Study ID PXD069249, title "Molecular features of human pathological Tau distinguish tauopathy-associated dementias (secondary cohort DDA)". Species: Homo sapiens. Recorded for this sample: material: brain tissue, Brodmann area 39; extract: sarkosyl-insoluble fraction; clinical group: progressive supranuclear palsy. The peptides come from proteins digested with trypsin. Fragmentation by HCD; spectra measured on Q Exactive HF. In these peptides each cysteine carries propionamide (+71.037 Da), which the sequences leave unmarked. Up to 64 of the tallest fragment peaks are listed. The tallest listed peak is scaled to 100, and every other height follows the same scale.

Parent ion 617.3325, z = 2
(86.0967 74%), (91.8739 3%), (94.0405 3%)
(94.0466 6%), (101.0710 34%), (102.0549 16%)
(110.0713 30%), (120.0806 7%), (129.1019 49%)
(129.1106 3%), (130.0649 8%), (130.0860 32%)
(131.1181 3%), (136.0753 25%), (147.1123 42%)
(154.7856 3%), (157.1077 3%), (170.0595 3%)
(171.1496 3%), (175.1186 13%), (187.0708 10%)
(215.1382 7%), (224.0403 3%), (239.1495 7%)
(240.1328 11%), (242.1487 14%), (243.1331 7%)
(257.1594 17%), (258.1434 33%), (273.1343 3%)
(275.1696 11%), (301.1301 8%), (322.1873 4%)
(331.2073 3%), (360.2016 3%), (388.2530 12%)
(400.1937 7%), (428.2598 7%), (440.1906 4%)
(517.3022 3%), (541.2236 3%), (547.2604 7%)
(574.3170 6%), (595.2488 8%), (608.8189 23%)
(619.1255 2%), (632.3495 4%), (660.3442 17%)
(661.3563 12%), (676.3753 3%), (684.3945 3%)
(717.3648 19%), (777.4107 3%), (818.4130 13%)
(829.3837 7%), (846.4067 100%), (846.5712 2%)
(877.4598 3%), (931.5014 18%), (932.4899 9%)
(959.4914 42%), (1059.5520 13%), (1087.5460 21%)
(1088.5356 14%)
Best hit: RNEFLGELQK (almost certain, 99%)
PTMs: none; Error: -0.7 ppm; Matched intensity: 75%; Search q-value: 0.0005; Measured neutral mass: 1232.650 Da
Interpreted peaks:
b7: 846.4067
immonium L/I: 86.0967
y1-H2O: 129.1019
b8: 959.4914
y1: 147.1123
immonium Q: 101.0710
y2-NH3: 258.1434
y1-NH3: 130.0860
p-NH3++: 608.8189
b9: 1087.5460
b6: 717.3648
a8: 931.5014
b5: 660.3442
y2-H2O: 257.1594
immonium E: 102.0549
int. LQ: 242.1487
y9-H2O: 1059.5520
a7: 818.4130
y3: 388.2530
y2: 275.1696
int. GE: 187.0708
immonium F: 120.0806
b4: 547.2604
int. EL-CO: 215.1382
b3: 400.1937
int. EL: 243.1331
b7-NH3: 829.3837
y5: 574.3170
a5: 632.3495